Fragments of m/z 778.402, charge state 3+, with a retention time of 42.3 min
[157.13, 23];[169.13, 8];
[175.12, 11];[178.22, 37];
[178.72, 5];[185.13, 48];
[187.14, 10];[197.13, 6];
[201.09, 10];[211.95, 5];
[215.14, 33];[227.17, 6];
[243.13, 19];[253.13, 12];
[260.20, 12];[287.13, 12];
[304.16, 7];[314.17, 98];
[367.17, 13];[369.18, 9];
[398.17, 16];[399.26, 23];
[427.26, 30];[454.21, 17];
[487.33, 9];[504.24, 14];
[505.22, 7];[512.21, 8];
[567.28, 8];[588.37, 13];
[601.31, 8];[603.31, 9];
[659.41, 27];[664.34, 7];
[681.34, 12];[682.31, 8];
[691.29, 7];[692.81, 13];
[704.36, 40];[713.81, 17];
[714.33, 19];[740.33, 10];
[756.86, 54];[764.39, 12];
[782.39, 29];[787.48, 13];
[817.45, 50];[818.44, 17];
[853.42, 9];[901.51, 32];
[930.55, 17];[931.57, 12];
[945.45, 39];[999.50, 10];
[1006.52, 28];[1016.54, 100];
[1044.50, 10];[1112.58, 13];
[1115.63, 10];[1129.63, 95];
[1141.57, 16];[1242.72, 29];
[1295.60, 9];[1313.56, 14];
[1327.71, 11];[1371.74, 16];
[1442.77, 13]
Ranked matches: {"TLEKEYELPDGQIITVAEER": "99%"}
Mods: none
Matched intensity: 19%
Bond coverage: 10 of 19
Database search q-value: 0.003
Measured neutral mass: 2332.184 Da
Stretches of unproven order: T1-L2, E3-E5, E7-L8, P9-I13, A17-E18
Ion assignments: 175.12 (y1), 187.14 (a2), 197.13 (b2-H2O), 215.14 (b2), 287.13 (y2-NH3), 304.16 (y2), 504.24 (y4), 601.31 (b5), 603.31 (y5), 664.34 (y12++), 704.36 (y6), 764.39 (b6), 817.45 (y7), 1006.52 (b8), 1327.71 (y12)

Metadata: Sample organism: Pyropia haitanensis. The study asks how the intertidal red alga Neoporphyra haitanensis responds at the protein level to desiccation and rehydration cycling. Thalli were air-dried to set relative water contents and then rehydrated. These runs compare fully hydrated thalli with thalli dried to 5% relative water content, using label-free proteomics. Cleaved with trypsin. For these measurements the instrument was Orbitrap Fusion Lumos and fragmentation was done by HCD.